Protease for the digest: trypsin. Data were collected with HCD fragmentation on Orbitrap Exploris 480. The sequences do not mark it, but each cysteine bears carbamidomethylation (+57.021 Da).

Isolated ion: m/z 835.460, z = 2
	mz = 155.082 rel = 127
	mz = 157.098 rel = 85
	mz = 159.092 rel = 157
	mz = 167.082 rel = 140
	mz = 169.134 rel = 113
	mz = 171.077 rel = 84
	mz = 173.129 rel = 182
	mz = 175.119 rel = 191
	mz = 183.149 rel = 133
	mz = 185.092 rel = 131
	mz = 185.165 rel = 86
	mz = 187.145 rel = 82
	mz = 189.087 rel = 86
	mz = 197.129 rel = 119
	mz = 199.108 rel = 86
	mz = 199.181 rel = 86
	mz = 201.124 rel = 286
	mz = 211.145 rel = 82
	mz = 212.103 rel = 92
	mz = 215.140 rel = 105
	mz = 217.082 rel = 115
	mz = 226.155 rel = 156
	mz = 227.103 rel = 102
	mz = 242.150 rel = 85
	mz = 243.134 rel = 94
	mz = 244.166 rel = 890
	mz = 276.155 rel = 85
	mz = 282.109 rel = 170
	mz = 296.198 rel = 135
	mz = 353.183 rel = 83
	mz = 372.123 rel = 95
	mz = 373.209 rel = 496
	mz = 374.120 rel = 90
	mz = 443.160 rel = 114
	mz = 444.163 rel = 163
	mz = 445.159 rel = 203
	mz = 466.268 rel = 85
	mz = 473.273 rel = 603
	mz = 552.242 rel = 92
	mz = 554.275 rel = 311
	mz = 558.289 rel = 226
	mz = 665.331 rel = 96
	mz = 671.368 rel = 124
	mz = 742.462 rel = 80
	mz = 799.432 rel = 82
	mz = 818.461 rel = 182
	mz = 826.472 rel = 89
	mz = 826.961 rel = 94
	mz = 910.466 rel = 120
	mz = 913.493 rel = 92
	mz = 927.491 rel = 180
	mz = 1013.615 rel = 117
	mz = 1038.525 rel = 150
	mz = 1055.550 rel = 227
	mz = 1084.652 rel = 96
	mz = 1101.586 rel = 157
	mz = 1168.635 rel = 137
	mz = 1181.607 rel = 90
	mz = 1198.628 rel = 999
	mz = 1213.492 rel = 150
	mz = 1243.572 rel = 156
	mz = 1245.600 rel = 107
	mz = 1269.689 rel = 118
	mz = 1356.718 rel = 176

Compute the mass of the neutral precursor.
1668.905 Da [(m/z − 1.00728) × 2].

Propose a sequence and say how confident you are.
1) ISLSTLQQQLGQPEK (confidence 0.99)

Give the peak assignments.
173.129 a2, 201.124 b2, 276.155 y2, 296.198 b3-H2O, 373.209 y3, 558.289 y5, 671.368 y6, 799.432 y7, 910.466 y8-NH3, 927.491 y8, 1038.525 y9-NH3, 1055.550 y9, 1168.635 y10, 1269.689 y11, 1356.718 y12

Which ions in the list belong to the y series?
y2, y3, y5, y6, y7, y8, y9, y10, y11 and y12.

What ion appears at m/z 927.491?
Ion: y8. m/z: 927.491. Corresponds to the last 8 residues (QQLGQPEK), charge 1+.

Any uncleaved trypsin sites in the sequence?
Count: 0.

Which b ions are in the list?
b2.